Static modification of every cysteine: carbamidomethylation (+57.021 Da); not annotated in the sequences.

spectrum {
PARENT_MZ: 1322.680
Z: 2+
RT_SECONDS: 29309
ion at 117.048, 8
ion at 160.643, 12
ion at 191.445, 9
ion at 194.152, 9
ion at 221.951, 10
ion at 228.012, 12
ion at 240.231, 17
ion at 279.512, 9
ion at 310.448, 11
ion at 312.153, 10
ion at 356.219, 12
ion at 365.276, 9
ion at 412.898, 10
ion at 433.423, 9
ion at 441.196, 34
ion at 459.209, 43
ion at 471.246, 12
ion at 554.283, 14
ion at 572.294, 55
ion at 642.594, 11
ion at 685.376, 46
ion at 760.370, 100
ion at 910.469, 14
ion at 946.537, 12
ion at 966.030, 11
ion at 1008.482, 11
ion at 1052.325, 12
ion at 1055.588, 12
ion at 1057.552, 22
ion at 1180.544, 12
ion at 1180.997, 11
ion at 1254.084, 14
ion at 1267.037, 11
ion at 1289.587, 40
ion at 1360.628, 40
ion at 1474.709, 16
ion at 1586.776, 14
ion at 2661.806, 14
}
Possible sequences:
#1 DITELLMQLLLASGHTFPCQLDK as its M+1 isotope (strong)
PTMs: only the fixed ones
Elemental formula: C117H191N29O36S2
Explained intensity: 61%
Bonds covered: 8 of 22
Observed mass: 2643.345 Da (M+1 peak)
Residues whose order the peaks leave open: D1-E4, M7-L9, S13-H15, T16-F17, P18-K23
Interpreted peaks: 312.153 = b_3-H2O | 356.219 = internal ELL | 441.196 = b_4-H2O | 459.209 = b_4 | 554.283 = b_5-H2O | 572.294 = b_5 | 685.376 = b_6 | 760.370 = y_6 | 1008.482 = y_8 | 1057.552 = b_9 | 1289.587 = y_11 | 1360.628 = y_12 | 1586.776 = y_14

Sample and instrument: The biological material was derived from Homo sapiens. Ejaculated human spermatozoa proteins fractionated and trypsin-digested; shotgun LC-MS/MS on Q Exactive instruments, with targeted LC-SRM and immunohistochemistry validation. Sample details: material: ejaculated spermatozoa. The digestion used trypsin. Method used for fragmentation: HCD.